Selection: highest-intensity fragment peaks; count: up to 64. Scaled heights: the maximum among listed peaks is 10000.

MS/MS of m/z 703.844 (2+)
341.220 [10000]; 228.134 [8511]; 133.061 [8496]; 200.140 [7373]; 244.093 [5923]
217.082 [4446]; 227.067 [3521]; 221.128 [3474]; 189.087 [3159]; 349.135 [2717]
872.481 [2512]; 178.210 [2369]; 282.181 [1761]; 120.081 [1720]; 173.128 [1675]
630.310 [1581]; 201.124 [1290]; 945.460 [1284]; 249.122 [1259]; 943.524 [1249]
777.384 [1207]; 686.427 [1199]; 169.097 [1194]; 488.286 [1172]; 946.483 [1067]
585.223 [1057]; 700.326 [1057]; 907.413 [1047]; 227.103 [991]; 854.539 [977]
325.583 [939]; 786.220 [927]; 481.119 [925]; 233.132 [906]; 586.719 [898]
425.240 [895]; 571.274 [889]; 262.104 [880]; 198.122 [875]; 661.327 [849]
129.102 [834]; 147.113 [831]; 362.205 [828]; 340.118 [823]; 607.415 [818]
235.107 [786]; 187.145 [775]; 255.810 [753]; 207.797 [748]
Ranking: {"NLLFSSDPALSEN": "99%"}
Calculated mass: 1405.6725 Da; Order not shown by the fragments: N1-L2, S5-D7, P8-A9
Assignments: 120.08 [imm F] | 133.06 [y1+] | 169.10 [int PA] | 173.13 [int LS-CO] | 189.09 [int SE-CO] | 200.14 [a2+] | 201.12 [int LS] | 217.08 [int SE] | 228.13 [b2+] | 235.11 [int FS] | 244.09 [y2-H2O+] | 262.10 [y2+] | 282.18 [int PAL] | 341.22 [b3+] | 349.14 [y3+] | 488.29 [b4+] | 630.31 [y6+] | 777.38 [b7+] | 945.46 [b9+]

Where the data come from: The study covers Spodoptera frugiperda and Trichoplusia ni. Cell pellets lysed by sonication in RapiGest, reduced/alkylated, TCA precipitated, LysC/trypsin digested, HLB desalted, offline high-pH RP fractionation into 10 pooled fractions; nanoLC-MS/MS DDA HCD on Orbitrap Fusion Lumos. The sample: strain: High Five; material: cells; extract: tryptic peptides, high pH reversed-phase prefractionated; method: MaxQuant Andromeda peak list, HCD FTMS. Digestion protease: trypsin. Multiply charged fragments may be listed at their singly charged m/z, since the data were charge-deconvoluted.